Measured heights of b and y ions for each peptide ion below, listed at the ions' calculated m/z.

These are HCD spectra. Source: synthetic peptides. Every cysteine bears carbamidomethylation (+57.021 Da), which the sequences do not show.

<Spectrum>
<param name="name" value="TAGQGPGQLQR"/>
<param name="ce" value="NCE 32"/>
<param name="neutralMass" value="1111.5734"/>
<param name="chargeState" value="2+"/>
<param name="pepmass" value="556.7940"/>
<MZ>173.092 175.119 230.114 303.178 349.701 358.172 378.212 415.194 416.262 442.241 470.752 506.270 544.320 601.342 698.394 755.416 883.474 940.496 1011.533</MZ>
<intensity>38.0 12.0 6.0 12.0 14.0 7.0 14.0 4.0 14.0 4.0 5.0 2.0 5.0 8.0 54.0 100.0 7.0 34.0 2.0</intensity>
<label>"b2" "y1" "b3" "y2" "y6²⁺" "b4" "y7²⁺" "b5" "y3" "y8²⁺" "y9²⁺" "y10²⁺" "y4" "y5" "y6" "y7" "y8" "y9" "y10"</label>
</Spectrum>

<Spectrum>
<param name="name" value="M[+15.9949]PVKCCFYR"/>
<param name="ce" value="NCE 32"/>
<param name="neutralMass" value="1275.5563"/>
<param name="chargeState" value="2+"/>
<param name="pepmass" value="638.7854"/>
<MZ>175.119 245.095 338.182 344.164 467.207 485.251 516.741 565.268 645.281 805.312 933.407 1032.475 1129.528</MZ>
<intensity>29.0 19.0 9.0 23.0 21.0 9.0 10.0 45.0 24.0 100.0 89.0 35.0 20.0</intensity>
<label>"y1" "b2" "y2" "b3" "y6²⁺" "y3" "y7²⁺" "y8²⁺" "y4" "y5" "y6" "y7" "y8"</label>
</Spectrum>

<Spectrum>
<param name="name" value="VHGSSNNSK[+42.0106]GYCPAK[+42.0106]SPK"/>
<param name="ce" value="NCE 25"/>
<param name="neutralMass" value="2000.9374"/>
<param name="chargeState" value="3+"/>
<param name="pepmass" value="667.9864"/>
<MZ>147.113 237.135 244.166 331.198 335.200 348.657 392.173 415.215 468.220 477.225 496.747 501.303 505.736 525.258 572.340 582.263 587.268 610.311 653.827 669.393 696.306 783.338 829.424 836.381 879.897 883.412 953.444 992.487 1010.465 1049.508 1173.528 1219.614 1333.559</MZ>
<intensity>2.0 6.0 9.0 22.0 18.0 2.0 2.0 25.0 18.0 7.0 11.0 5.0 15.0 10.0 2.0 4.0 15.0 18.0 7.0 100.0 16.0 16.0 48.0 6.0 4.0 1.0 16.0 18.0 19.0 70.0 14.0 7.0 6.0</intensity>
<label>"y1" "b2" "y2" "y3" "y6²⁺" "b7²⁺" "b8²⁺" "y7²⁺" "b5" "b9²⁺" "y8²⁺" "y4" "b10²⁺" "y9²⁺" "y5" "b6" "b11²⁺" "y10²⁺" "y11²⁺" "y6" "b7" "b8" "y7" "b15²⁺" "b16²⁺" "y16²⁺" "b9" "y8" "b10" "y9" "b11" "y10" "b12"</label>
</Spectrum>

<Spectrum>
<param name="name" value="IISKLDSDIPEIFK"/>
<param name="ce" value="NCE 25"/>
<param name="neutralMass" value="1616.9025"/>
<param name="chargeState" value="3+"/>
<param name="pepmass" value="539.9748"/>
<MZ>147.113 227.175 294.181 317.184 373.726 407.265 436.740 442.302 493.282 536.308 633.361 652.858 670.413 696.374 746.445 752.917 861.472 872.472 948.504 985.556 1063.531 1176.615</MZ>
<intensity>3.0 21.0 6.0 51.0 2.0 4.0 9.0 2.0 1.0 3.0 76.0 4.0 1.0 100.0 4.0 34.0 2.0 35.0 2.0 5.0 4.0 5.0</intensity>
<label>"y1" "b2" "y2" "y5²⁺" "y6²⁺" "y3" "b8²⁺" "b4" "b9²⁺" "y4" "y5" "y11²⁺" "b6" "y12²⁺" "y6" "y13²⁺" "y7" "b8" "y8" "b9" "y9" "y10"</label>
</Spectrum>

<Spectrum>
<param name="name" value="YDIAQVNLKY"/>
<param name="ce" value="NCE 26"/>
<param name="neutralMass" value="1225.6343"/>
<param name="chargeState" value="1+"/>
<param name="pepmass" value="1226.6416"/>
<MZ>279.098 310.176 392.182 423.260 463.219 537.303 591.277 636.372 690.346 764.430 804.389 835.467 917.473 948.551 1045.568 1063.578</MZ>
<intensity>2.0 11.0 13.0 3.0 13.0 60.0 45.0 38.0 56.0 20.0 49.0 19.0 100.0 45.0 37.0 9.0</intensity>
<label>"b2" "y2" "b3" "y3" "b4" "y4" "b5" "y5" "b6" "y6" "b7" "y7" "b8" "y8" "b9" "y9"</label>
</Spectrum>

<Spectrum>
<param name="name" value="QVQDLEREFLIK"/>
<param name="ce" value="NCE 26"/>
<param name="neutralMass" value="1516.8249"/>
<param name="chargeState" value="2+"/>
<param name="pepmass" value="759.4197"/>
<MZ>147.113 228.134 260.197 373.281 471.220 499.749 520.349 524.313 573.283 629.825 645.856 686.367 695.390 805.493 934.536 998.490 1047.620 1145.559 1162.647 1258.643 1290.705 1371.727</MZ>
<intensity>83.0 35.0 98.0 23.0 17.0 18.0 29.0 16.0 53.0 78.0 34.0 24.0 26.0 24.0 16.0 23.0 30.0 39.0 18.0 100.0 47.0 68.0</intensity>
<label>"y1" "b2" "y2" "y3" "b4" "b8²⁺" "y4" "y8²⁺" "b9²⁺" "b10²⁺" "y10²⁺" "b11²⁺" "y11²⁺" "y6" "y7" "b8" "y8" "b9" "y9" "b10" "y10" "b11"</label>
</Spectrum>

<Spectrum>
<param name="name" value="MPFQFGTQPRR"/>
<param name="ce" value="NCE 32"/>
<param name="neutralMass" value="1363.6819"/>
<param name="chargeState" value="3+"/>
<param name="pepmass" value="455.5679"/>
<MZ>175.119 229.101 357.704 376.169 428.273 431.238 495.267 568.802 617.328 714.401 861.469 989.528</MZ>
<intensity>14.0 3.0 9.0 5.0 4.0 35.0 58.0 100.0 86.0 4.0 4.0 2.0</intensity>
<label>"y1" "b2" "y6²⁺" "b3" "y3" "y7²⁺" "y8²⁺" "y9²⁺" "y10²⁺" "y6" "y7" "y8"</label>
</Spectrum>

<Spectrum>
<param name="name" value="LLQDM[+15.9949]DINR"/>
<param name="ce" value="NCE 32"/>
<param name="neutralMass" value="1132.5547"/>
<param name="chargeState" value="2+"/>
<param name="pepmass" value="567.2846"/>
<MZ>175.119 227.175 289.162 332.658 355.234 390.171 402.246 454.201 470.261 510.743 517.273 664.308 732.323 779.335 907.394 1020.478</MZ>
<intensity>18.0 40.0 41.0 6.0 6.0 2.0 38.0 20.0 3.0 18.0 35.0 37.0 2.0 98.0 100.0 13.0</intensity>
<label>"y1" "b2" "y2" "y5²⁺" "b3" "y6²⁺" "y3" "y7²⁺" "b4" "y8²⁺" "y4" "y5" "b6" "y6" "y7" "y8"</label>
</Spectrum>

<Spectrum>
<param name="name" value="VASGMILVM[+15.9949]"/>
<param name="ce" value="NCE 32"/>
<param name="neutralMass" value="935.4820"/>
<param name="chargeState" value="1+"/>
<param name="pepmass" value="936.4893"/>
<MZ>166.053 258.145 265.122 315.166 378.206 446.207 491.290 559.291 672.375 771.443</MZ>
<intensity>79.0 7.0 67.0 9.0 42.0 95.0 18.0 100.0 50.0 7.0</intensity>
<label>"y1" "b3" "y2" "b4" "y3" "b5" "y4" "b6" "b7" "b8"</label>
</Spectrum>

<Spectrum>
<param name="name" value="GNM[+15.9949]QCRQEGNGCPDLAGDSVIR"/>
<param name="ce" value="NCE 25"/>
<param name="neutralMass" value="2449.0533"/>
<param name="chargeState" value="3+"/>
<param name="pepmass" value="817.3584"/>
<MZ>172.072 175.119 319.107 474.303 510.703 521.780 539.214 589.330 596.235 601.795 624.746 646.352 687.328 704.761 717.389 763.297 810.801 830.473 867.343 891.356 902.862 922.439 945.500 1002.455 1020.399 1042.553 1066.484 1077.420 1191.463 1202.583 1248.484 1259.605 1408.515 1430.669</MZ>
<intensity>3.0 3.0 2.0 10.0 2.0 39.0 2.0 3.0 6.0 5.0 15.0 26.0 1.0 16.0 31.0 2.0 5.0 17.0 4.0 3.0 3.0 4.0 10.0 4.0 10.0 100.0 3.0 3.0 3.0 3.0 6.0 6.0 14.0 2.0</intensity>
<label>"b2" "y1" "b3" "y4" "b8²⁺" "y10²⁺" "b9²⁺" "y5" "b10²⁺" "y11²⁺" "b11²⁺" "y6" "y13²⁺" "b12²⁺" "y7" "b6" "b14²⁺" "y8" "b15²⁺" "b7" "b16²⁺" "y17²⁺" "y9" "y18²⁺" "b8" "y10" "y19²⁺" "b9" "b10" "y11" "b11" "y12" "b12" "y14"</label>
</Spectrum>

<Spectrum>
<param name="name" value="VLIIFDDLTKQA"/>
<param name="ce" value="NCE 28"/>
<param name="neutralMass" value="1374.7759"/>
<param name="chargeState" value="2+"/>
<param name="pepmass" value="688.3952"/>
<MZ>213.160 218.114 326.244 346.208 439.328 447.256 469.235 525.777 560.340 582.319 586.396 643.871 675.367 701.423 790.394 816.450 929.534 937.463 1030.582 1050.547 1158.677 1163.631 1276.715</MZ>
<intensity>100.0 17.0 70.0 18.0 14.0 11.0 1.0 2.0 5.0 3.0 4.0 2.0 8.0 1.0 20.0 6.0 4.0 58.0 5.0 45.0 3.0 30.0 3.0</intensity>
<label>"b2" "y2" "b3" "y3" "b4" "y4" "y8²⁺" "y9²⁺" "y5" "y10²⁺" "b5" "b11²⁺" "y6" "b6" "y7" "b7" "b8" "y8" "b9" "y9" "b10" "y10" "y11"</label>
</Spectrum>

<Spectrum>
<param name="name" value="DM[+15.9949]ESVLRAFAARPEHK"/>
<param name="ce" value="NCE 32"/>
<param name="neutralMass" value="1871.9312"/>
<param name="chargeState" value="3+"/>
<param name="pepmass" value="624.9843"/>
<MZ>147.113 207.111 263.070 284.172 392.112 404.725 424.203 479.144 510.267 591.828 648.370 682.343 697.904 730.869 737.405 741.420 795.391 805.942 808.442 863.920 879.459 955.511 1026.548</MZ>
<intensity>51.0 4.0 31.0 19.0 7.0 2.0 5.0 2.0 5.0 8.0 17.0 6.0 23.0 3.0 8.0 81.0 25.0 100.0 11.0 25.0 3.0 6.0 5.0</intensity>
<label>"y1" "y3²⁺" "b2" "y2" "b3" "y7²⁺" "b7²⁺" "b4" "y4" "y10²⁺" "y11²⁺" "b12²⁺" "y12²⁺" "b13²⁺" "y6" "y13²⁺" "b14²⁺" "y14²⁺" "y7" "b15²⁺" "y15²⁺" "y8" "y9"</label>
</Spectrum>